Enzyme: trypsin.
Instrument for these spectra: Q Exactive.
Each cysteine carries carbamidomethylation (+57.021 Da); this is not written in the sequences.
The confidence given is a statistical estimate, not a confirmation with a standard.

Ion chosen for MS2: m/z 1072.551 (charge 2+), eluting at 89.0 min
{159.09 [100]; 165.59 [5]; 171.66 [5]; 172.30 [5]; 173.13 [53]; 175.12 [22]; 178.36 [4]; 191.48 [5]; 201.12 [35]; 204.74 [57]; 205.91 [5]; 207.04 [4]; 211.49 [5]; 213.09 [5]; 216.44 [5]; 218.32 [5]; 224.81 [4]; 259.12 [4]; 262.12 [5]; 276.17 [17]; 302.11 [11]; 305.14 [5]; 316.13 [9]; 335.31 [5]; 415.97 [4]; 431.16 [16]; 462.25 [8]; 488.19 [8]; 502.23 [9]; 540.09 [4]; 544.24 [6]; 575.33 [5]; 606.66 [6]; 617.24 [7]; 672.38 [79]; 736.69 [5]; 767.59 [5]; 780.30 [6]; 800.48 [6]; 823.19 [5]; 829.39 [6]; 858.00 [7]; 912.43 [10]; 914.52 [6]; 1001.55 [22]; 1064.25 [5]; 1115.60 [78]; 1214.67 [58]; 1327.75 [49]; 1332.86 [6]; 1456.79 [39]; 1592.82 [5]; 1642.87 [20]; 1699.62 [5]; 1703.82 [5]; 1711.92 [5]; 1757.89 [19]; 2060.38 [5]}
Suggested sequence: TVWDWELVNSNKPIWTR (confidence 99%)
Share of listed intensity explained: 76%; Bond coverage: 15 of 16; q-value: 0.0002; Neutral mass: 2143.087 Da; Order not shown by the fragments: T1-V2
Explained peaks: Imm-W (159.09), y_5 (672.38), y_9 (1115.60), y_10 (1214.67), a_2 (173.13), y_11 (1327.75), y_12 (1456.79), b_2 (201.12), y_1 (175.12), y_8 (1001.55), y_13 (1642.87), y_14 (1757.89), y_2 (276.17), DWE internal (431.16), WD internal (302.11), b_7-H2O (912.43), WE internal (316.13), b_4 (502.23), y_3 (462.25), WDW internal (488.19), WDWE internal (617.24), y_6 (800.48), y_7 (914.52), DWEL internal (544.24), y_4 (575.33)